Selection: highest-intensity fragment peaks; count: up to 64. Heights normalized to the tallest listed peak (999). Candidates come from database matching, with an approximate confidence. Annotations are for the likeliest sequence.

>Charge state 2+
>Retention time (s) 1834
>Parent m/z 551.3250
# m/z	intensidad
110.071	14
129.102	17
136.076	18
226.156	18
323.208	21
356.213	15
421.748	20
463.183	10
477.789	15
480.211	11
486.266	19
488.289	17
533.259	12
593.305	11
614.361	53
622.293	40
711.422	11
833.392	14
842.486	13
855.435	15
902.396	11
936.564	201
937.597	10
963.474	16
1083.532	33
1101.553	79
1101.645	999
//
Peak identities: 356.213 is b6++, 486.266 is b4, 488.289 is y4, 614.361 is b5, 711.422 is b6, 936.564 is b8, 1101.645 is precursor
Top candidate: RTVEKPPKF, 0.99
Elemental formula: C51H84N14O13; Error: +1.1 ppm; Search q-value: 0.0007; Precursor neutral mass: 1100.635 Da

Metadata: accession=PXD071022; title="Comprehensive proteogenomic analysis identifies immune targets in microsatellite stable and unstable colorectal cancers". Sample from Homo sapiens. Sample conditions: material: primary tumor tissue (colon); clinical group: colorectal adenocarcinoma; extract: HLA class I peptides (W6/32 immunoprecipitation). Digestion: none; peptides measured without protease treatment. Instrument: Orbitrap Ascend.